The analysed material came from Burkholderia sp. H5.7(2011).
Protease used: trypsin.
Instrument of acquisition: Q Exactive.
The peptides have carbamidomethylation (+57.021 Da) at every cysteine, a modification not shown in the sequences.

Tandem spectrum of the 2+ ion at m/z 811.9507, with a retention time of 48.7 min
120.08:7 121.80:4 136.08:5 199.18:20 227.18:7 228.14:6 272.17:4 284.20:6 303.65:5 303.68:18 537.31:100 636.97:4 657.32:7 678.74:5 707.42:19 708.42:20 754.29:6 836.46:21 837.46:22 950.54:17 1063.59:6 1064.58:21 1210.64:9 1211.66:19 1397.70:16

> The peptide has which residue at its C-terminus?
Arginine [R].

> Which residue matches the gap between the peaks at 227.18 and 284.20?
Spacing 57.02 -> glycine (G), residue mass 57.02.

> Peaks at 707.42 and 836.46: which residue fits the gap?
Here the gap is 129.04, a match for glutamate (E) with its residue mass of 129.04.

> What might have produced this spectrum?
  LLGEFNLEGIPPAPR (confidence 99%)

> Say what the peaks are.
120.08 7 imm F
121.80 4 ?
136.08 5 ?
199.18 20 a2+
227.18 7 b2+
228.14 6 internal NL
272.17 4 y2+
284.20 6 b3+
303.65 5 ?
303.68 18 ?
537.31 100 y5+
636.97 4 ?
657.32 7 b6-NH3+
678.74 5 ?
707.42 19 y7+
708.42 20 ?
754.29 6 ?
836.46 21 y8+
837.46 22 y8+ 13C
950.54 17 ?
1063.59 6 y10+
1064.58 21 ?
1210.64 9 y11+
1211.66 19 ?
1397.70 16 ?

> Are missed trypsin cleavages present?
Zero missed sites.

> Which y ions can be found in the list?
y2, y5, y7, y8, y10 and y11.